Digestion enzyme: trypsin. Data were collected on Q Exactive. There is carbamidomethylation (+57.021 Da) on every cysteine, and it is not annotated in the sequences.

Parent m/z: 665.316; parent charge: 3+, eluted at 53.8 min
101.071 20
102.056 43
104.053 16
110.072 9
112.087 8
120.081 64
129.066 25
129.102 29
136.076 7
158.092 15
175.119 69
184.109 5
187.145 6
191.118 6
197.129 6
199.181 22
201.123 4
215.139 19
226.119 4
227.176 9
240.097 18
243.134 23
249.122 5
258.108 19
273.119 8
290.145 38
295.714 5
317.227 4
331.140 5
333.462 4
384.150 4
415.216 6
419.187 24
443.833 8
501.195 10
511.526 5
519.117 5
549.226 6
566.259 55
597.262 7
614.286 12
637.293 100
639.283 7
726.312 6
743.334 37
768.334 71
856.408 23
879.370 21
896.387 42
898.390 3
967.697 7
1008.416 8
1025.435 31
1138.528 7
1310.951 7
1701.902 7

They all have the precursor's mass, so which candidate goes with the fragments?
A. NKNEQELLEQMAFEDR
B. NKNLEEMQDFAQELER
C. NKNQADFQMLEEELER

The answer is A. Totals of matched b and y ions: 12 for A, 1 for B and 1 for C.

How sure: very strong, 98%
Assigned peaks: Q immonium = 101.071, E immonium = 102.056, M immonium = 104.053, R-NH3 immonium = 112.087, F immonium = 120.081, y1-NH3 = 158.092, y1 = 175.119, internal LL-CO = 199.181, internal EL-CO = 215.139, b2-NH3 = 226.119, internal LL = 227.176, internal EQ-H2O = 240.097, internal EL = 243.134, internal EQ = 258.108, y2-NH3 = 273.119, y2 = 290.145, y3 = 419.187, internal NEQE = 501.195, y4-NH3 = 549.226, y4 = 566.259, b5-NH3 = 597.262, b5 = 614.286, y5 = 637.293, b6-NH3 = 726.312, b6 = 743.334, y6 = 768.334, b7 = 856.408, y7-NH3 = 879.370, y7 = 896.387, y8-NH3 = 1008.416, y8 = 1025.435, y9 = 1138.528